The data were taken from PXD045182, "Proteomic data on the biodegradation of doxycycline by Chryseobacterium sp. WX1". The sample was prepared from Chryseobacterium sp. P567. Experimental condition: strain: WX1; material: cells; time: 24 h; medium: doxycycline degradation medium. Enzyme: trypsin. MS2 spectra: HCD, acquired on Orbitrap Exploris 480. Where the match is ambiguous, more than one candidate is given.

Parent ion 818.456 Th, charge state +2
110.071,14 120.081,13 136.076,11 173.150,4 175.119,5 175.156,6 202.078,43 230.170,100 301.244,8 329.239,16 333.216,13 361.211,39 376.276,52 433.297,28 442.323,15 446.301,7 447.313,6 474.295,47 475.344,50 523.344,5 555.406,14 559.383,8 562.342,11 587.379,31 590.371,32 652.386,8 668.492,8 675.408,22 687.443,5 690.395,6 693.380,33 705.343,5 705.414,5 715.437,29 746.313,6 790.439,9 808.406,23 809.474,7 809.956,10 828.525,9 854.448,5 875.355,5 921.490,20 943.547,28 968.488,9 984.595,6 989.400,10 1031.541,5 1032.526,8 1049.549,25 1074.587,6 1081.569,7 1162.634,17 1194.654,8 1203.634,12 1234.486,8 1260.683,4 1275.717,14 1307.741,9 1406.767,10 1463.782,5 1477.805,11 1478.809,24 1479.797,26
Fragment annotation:
376.28: y1
433.30: y2
562.34: y3
693.38: y4
808.41: y5
921.49: y6
1049.55: y7
1162.63: y8
1275.72: y9
361.21: b1
474.30: b2
587.38: b3
715.44: b4
828.53: b5
943.55: b6
1074.59: b7
1203.63: b8
1031.54: y7-H2O
1032.53: y7-NH3
333.22: a1
446.30: a2
559.38: a3
687.44: a4
809.96: prec-NH3++
230.17: cleaved tag
Plausible peptides: {"(tmt)-MLIQLDMEGK(tmt)": "good"}
Mods: a TMT 6/10/11-plex tag on the N-terminus and a TMT 6/10/11-plex tag on K10 | Formula: C66[13C]8H128N14[15N]2O20S2 | Explained intensity: 55% | Bonds covered: 9 of 9 | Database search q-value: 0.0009 | Specificity: one end was not made by the enzyme | Stretches of unproven order: none